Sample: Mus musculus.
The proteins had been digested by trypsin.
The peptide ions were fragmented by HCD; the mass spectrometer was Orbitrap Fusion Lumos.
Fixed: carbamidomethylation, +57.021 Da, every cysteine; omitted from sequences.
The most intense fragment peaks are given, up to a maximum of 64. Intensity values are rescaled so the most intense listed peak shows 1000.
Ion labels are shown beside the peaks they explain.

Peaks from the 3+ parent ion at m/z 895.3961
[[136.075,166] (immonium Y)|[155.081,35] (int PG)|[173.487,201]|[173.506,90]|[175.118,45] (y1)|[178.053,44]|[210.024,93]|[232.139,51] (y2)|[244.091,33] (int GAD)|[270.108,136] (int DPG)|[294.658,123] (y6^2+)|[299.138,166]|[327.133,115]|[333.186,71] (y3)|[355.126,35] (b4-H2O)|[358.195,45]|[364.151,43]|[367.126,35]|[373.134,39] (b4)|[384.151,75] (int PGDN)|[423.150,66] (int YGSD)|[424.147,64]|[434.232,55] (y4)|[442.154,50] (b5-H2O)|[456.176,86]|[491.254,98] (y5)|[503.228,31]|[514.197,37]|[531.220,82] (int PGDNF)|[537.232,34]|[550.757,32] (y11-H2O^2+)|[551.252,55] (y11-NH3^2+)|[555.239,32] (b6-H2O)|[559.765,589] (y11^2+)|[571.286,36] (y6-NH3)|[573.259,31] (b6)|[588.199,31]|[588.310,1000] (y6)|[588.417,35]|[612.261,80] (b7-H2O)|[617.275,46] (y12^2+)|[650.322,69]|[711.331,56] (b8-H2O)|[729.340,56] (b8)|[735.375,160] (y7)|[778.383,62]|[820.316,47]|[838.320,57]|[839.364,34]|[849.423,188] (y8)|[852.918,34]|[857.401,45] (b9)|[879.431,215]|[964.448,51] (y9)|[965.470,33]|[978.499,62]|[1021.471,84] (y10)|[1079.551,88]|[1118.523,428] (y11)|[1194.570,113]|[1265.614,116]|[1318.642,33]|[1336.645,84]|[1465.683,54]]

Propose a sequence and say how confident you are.
EGADSLGVQGTEYGSDPGDNFPGTTGR (confidence 0.99)

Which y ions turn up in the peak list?
y1, y2, y3, y4, y5, y6, y7, y8, y9, y10, y11 and y12.